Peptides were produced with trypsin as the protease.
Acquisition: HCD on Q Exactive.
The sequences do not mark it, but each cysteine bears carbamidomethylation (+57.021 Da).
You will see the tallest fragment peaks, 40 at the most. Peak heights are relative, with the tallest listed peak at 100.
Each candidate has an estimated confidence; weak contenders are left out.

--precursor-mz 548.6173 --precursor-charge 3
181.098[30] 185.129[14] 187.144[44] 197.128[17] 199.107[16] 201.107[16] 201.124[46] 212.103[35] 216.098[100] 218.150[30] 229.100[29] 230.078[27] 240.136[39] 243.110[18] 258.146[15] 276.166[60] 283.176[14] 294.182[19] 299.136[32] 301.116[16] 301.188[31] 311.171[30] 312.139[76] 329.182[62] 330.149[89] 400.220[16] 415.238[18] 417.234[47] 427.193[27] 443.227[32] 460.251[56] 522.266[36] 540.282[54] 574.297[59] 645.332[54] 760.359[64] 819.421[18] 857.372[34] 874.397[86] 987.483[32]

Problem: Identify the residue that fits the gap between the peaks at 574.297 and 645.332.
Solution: Observed difference: 71.035. Matching residue: alanine (A). Residue mass: 71.037.

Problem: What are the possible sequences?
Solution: SGALAGTVLNDANNQAK (confidence 99%)

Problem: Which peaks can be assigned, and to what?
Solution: int. AL 185.13; y2-NH3+ 201.12; b3+ 216.10; y2+ 218.15; int. ND 230.08; int. GTV-H2O 240.14; int. NQ 243.11; int. GTV 258.15; int. NDA 301.12; a4+ 301.19; b4-H2O+ 311.17; b4+ 329.18; b5+ 400.22; y4-NH3+ 443.23; y4+ 460.25; b7-H2O+ 540.28; y5+ 574.30; y6+ 645.33; y7+ 760.36; y8-NH3+ 857.37; y8+ 874.40; y9+ 987.48

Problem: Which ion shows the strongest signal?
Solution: The signal at m/z 216.098 is annotated b3+: the first 3 residues (SGA), charge 1+.

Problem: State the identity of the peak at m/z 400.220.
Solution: m/z 400.220 is labelled b5+, which refers to the first 5 residues (SGALA), charge 1+.

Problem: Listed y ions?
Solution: y2, y4, y5, y6, y7, y8 and y9.

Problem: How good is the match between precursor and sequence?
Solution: The calculated m/z comes out at 548.6164, for an error of +1.6 ppm.